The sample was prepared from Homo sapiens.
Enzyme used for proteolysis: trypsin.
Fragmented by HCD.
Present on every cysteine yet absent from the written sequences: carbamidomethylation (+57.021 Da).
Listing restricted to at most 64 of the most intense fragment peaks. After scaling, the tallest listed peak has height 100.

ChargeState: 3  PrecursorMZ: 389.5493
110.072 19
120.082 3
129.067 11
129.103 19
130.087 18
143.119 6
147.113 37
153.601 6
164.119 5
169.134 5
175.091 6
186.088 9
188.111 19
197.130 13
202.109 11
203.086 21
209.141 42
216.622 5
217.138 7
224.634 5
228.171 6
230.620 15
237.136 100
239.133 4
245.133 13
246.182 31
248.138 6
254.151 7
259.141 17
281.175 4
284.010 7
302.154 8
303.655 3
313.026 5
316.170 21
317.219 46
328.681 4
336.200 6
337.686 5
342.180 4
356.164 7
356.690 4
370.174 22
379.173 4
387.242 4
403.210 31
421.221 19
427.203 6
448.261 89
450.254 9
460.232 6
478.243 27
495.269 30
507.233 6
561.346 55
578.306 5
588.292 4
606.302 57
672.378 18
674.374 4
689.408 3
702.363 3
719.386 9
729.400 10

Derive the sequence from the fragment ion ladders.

Precursor record: m/z 389.5493 | charge 3+ | neutral mass 1165.626 Da.

The y-ion series, read from the C-terminus, with a start of 19.018 (water plus a proton):
y1 147.113: +128.095 = K
y2 246.182: +99.069 = V
y3 317.219: +71.037 = A
y4 448.261: +131.042 = M
y5 561.346: +113.085 = L/I
y6 689.408: +128.062 = Q
Last y ion to MH+: 477.23 = an unresolved gap

For the b series, read from the N-terminus and start from a proton (1.007):
b2 237.136: +236.129 = a gap that fits H + V (order open)
b4 421.221: +184.085 = a gap that fits P + S (order open)
b5 478.243: +57.022 = G
b6 606.302: +128.059 = Q
b7 719.386: +113.084 = L/I

From these steps alone: [236.129][184.085]GQLMAVK. I and L are not distinguished.

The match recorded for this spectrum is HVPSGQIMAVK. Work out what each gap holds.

HV weighs 236.127, for the gap of 236.129.
PS weighs 184.085, for the gap of 184.085.
Whole peptide: calculated 1165.628 Da, measured 1165.626.

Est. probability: 99%
Ions assigned: [(147.11, "y1"), (246.18, "y2"), (317.22, "y3"), (448.26, "y4"), (224.63, "y4²⁺"), (561.35, "y5"), (281.18, "y5²⁺"), (689.41, "y6"), (237.14, "b2"), (421.22, "b4"), (478.24, "b5"), (606.30, "b6"), (303.66, "b6²⁺"), (719.39, "b7"), (129.10, "y1-H2O"), (130.09, "y1-NH3"), (228.17, "y2-H2O"), (672.38, "y6-NH3"), (729.40, "y7-NH3"), (403.21, "b4-H2O"), (202.11, "b4-H2O²⁺"), (460.23, "b5-H2O"), (230.62, "b5-H2O²⁺"), (588.29, "b6-H2O"), (702.36, "b7-NH3"), (209.14, "a2"), (578.31, "a6"), (169.13, "internal VP-CO"), (175.09, "internal MA-CO"), (186.09, "internal GQ"), (197.13, "internal VP"), (203.09, "internal MA"), (217.14, "internal IM-CO"), (245.13, "internal IM"), (302.15, "internal MAV"), (316.17, "internal IMA"), (370.17, "internal PSGQ"), (110.07, "imm. H")]